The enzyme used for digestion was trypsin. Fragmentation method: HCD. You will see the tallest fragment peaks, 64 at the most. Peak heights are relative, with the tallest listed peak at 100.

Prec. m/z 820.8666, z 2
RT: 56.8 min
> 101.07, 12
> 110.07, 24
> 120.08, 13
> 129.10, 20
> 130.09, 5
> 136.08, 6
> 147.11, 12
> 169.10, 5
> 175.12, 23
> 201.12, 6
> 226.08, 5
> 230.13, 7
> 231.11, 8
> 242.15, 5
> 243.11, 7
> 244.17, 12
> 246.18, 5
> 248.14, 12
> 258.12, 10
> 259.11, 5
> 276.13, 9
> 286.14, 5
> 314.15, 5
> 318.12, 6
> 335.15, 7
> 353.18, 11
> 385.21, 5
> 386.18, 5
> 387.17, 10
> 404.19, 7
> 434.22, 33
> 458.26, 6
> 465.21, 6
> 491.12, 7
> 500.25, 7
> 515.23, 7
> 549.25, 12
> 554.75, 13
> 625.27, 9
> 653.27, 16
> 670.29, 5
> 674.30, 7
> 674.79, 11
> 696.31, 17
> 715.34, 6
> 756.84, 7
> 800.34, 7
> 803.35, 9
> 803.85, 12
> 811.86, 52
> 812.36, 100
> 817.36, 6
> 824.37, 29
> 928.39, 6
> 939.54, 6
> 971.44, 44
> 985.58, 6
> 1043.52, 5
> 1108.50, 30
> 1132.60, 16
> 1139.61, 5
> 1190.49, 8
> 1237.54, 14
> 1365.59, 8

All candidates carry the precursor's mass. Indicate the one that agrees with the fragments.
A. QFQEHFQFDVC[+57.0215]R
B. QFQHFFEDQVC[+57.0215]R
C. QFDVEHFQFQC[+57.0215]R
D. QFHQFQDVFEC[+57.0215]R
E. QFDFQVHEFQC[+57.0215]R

A, sequence QFQEHFQFDVC[+57.0215]R. The b and y ion matches total 16 for A, 8 for B, 5 for C, 5 for D and 5 for E.

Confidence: 99%
What each peak is: 101.07 is a1, 110.07 is imm. H, 120.08 is imm. F, 175.12 is y1, 248.14 is a2, 258.12 is b2-H2O, 259.11 is b2-NH3, 276.13 is b2, 318.12 is y2-NH3, 335.15 is y2, 386.18 is b3-H2O, 387.17 is b3-NH3, 404.19 is b3, 434.22 is y3, 515.23 is b4-H2O, 549.25 is y4, 554.75 is y8++, 653.27 is b5-NH3, 670.29 is b5, 674.30 is y10-H2O++, 674.79 is y10-NH3++, 696.31 is y5, 756.84 is y11++, 800.34 is b6-NH3, 811.86 is precursor-H2O++, 812.36 is precursor-NH3++, 817.36 is b6, 824.37 is y6, 928.39 is b7-NH3, 971.44 is y7, 1108.50 is y8, 1190.49 is b9-NH3, 1237.54 is y9, 1365.59 is y10